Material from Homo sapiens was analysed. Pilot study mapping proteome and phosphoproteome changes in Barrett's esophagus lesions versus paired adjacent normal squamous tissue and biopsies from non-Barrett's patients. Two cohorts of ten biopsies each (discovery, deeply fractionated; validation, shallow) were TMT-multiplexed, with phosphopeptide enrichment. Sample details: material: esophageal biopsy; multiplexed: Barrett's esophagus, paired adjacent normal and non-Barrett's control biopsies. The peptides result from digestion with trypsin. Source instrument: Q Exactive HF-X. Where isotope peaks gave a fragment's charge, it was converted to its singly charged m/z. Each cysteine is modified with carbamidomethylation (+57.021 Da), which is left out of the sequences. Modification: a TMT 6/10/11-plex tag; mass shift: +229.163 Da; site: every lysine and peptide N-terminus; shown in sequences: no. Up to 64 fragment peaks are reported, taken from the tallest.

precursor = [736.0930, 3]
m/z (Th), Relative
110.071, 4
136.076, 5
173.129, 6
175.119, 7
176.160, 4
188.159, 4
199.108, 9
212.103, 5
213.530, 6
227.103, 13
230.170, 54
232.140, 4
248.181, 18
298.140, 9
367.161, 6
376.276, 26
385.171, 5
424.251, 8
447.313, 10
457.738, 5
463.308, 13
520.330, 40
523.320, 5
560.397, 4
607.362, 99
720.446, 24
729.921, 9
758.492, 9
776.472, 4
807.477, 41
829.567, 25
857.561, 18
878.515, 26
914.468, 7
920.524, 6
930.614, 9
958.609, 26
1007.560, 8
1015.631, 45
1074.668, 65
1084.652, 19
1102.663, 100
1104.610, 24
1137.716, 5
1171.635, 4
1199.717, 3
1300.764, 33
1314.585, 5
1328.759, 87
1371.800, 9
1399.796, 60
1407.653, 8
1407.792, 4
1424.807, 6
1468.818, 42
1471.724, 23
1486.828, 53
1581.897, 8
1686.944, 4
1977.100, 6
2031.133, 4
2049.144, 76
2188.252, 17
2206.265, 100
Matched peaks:
y1: 376.276
y2: 463.308
y3: 520.330
y4: 607.362
y5: 720.446
y6: 807.477
y7: 878.515
y8: 1007.560
y9: 1104.610
b4: 758.492
b5: 857.561
b6: 958.609
b7: 1015.631
b8: 1102.663
b9: 1199.717
b10: 1328.759
b11: 1399.796
b12: 1486.828
b14: 1686.944
b8-H2O: 1084.652
b12-H2O: 1468.818
b13-H2O: 1581.897
a5: 829.567
a6: 930.614
a8: 1074.668
a10: 1300.764
a11: 1371.800
precursor: 2206.265
PE-CO internal: 199.108
PE internal: 227.103
PEA internal: 298.140
SPEA internal: 385.171
tag ion: 230.170
Possible sequences:
1. GKGGVTGSPEASISGSK - 0.99
Mods: only the fixed ones; Formula: C86[13C]12H167N22[15N]3O31; Calculated monoisotopic mass: 2205.2573 Da; Explained intensity: 79%; Bond coverage: 13 of 16; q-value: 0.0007; Protein match: Neuroblast differentiation-associated protein AHNAK (AHNAK, Q09666)